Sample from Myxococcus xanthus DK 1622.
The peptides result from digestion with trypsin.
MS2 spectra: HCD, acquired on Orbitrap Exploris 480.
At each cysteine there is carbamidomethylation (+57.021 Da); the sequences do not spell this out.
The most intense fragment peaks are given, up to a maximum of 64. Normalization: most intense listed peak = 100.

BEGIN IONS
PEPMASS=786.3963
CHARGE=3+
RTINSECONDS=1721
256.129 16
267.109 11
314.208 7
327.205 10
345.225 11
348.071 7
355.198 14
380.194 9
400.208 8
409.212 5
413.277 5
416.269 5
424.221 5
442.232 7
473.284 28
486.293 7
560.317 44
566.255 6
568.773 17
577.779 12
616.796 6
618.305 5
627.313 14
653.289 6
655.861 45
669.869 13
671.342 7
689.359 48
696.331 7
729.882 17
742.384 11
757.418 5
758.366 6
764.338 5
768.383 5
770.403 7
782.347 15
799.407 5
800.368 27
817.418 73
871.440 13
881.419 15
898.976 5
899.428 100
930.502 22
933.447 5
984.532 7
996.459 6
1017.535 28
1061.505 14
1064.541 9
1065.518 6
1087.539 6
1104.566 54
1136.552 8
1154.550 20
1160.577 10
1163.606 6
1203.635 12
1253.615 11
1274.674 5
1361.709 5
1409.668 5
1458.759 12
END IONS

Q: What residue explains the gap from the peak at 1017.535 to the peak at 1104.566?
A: The gap equals 87.031 and corresponds to serine (S), which has a residue mass of 87.032.

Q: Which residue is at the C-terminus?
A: Arginine, written R.

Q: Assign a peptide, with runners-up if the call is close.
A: EHIGESFVPSAVSSLQESGALGR
Estimated confidence: 0.99

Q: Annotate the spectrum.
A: 256.129 (PSA internal) | 267.109 (b2) | 345.225 (y3) | 355.198 (VPSA internal) | 380.194 (b3) | 400.208 (y8-H2O^2) | 409.212 (y8^2) | 442.232 (PSAVS internal) | 473.284 (y5) | 560.317 (y6) | 566.255 (b5) | 568.773 (b11-H2O^2) | 577.779 (b11^2) | 618.305 (b12-H2O^2) | 627.313 (b12^2) | 653.289 (b6) | 671.342 (y7-H2O) | 689.359 (y7) | 729.882 (y15^2) | 782.347 (b7-H2O) | 799.407 (y8-H2O) | 817.418 (y8) | 881.419 (b8-H2O) | 899.428 (b8) | 930.502 (y9) | 1017.535 (y10) | 1087.539 (y11-NH3) | 1104.566 (y11) | 1154.550 (b11) | 1203.635 (y12) | 1253.615 (b12) | 1274.674 (y13) | 1361.709 (y14) | 1409.668 (b14-H2O) | 1458.759 (y15)

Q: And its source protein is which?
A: Tryptophan halogenase (MXAN_1285, Q1DCT1), residues 66 to 88.